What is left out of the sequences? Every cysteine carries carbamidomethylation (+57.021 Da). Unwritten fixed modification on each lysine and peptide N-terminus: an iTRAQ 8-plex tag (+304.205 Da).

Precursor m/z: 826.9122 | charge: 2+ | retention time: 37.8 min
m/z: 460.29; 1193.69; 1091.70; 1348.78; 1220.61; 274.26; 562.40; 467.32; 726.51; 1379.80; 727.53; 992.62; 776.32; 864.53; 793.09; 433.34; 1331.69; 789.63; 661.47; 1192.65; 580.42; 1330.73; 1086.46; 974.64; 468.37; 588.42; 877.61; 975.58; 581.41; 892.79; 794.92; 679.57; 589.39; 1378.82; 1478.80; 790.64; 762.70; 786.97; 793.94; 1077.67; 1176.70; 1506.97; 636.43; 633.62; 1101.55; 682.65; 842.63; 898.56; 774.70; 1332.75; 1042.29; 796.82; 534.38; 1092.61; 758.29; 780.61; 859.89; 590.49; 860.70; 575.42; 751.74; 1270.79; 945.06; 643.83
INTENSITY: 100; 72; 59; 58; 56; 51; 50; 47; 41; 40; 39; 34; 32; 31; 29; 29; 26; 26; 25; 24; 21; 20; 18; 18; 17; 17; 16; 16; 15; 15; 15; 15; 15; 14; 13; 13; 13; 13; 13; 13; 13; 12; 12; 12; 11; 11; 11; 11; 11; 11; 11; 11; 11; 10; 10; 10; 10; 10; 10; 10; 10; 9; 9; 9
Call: QEVQAW[Dioxidation]DGEVR
Estimated confidence: very likely, 90%
Formula: C63[13C]7H109N20[15N]O25
Monoisotopic mass: 1651.8109 Da
Mass error: -0.6 ppm
Protein: Ubiquitin carboxyl-terminal hydrolase (Usp5, A6ILL7)
Precursor neutral mass: 1651.810 Da
Annotated peaks: 274.26 -> y2, 433.34 -> b1, 460.29 -> y4, 534.38 -> a2, 562.40 -> b2, 575.42 -> y5, 633.62 -> a3, 661.47 -> b3, 789.63 -> b4, 790.64 -> b4 isotope, 842.63 -> b5-H2O, 864.53 -> y7, 992.62 -> y8, 1091.70 -> y9, 1092.61 -> y9 isotope, 1176.70 -> b7-NH3, 1193.69 -> b7, 1220.61 -> y10, 1379.80 -> b9, 1478.80 -> b10

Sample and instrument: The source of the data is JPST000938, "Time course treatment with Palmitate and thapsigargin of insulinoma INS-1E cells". Derived from Rattus rattus. Conditions of this sample: material: INS-1E insulinoma cells; strain: INS-1E. The digest was prepared with trypsin. Run on LTQ Orbitrap Velos, fragmented with CID. Fragment m/z values are accurate only to about 0.5.